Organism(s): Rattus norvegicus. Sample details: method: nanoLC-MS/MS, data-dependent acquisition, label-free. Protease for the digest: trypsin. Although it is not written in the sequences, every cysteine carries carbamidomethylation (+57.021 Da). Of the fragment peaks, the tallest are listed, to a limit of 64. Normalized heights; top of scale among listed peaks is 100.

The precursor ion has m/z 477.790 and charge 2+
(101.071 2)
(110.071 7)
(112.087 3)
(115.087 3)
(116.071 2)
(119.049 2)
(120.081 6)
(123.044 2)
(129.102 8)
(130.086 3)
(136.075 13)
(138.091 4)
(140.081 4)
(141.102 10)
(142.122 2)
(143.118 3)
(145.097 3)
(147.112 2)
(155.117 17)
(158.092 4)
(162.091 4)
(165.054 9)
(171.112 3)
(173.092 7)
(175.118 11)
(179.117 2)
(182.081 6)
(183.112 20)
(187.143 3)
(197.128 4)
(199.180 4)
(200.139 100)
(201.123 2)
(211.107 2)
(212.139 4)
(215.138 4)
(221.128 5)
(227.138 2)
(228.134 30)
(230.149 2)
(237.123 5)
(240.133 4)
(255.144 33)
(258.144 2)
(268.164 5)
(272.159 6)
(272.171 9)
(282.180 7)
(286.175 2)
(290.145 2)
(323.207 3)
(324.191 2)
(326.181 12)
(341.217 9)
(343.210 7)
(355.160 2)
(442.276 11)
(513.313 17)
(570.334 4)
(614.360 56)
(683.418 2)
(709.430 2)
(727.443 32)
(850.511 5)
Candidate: NLITAVAPR [0.99]
Modified residues: none
Calculated mass: 953.5658 Da
Explained intensity: 65%
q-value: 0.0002
Precursor neutral mass: 953.565 Da
Order not fixed by the main ion series: N1-L2, T4-A5
Assigned peaks: imm R-NH3 112.087 | int(AV-CO) 143.118 | int(TA-CO) 145.097 | y1-NH3 158.092 | int(AV) 171.112 | int(TA) 173.092 | y1 175.118 | int(IT-CO) 187.143 | int(IT-H2O) 197.128 | a2 200.139 | b2-NH3 211.107 | int(IT) 215.138 | b2 228.134 | y2-NH3 255.144 | int(VAP) 268.164 | int(TAV) 272.159 | y2 272.171 | int(ITA) 286.175 | b3-H2O 323.207 | b3-NH3 324.191 | y3-NH3 326.181 | b3 341.217 | y3 343.210 | y4 442.276 | y6 614.360 | y7-H2O 709.430 | y7 727.443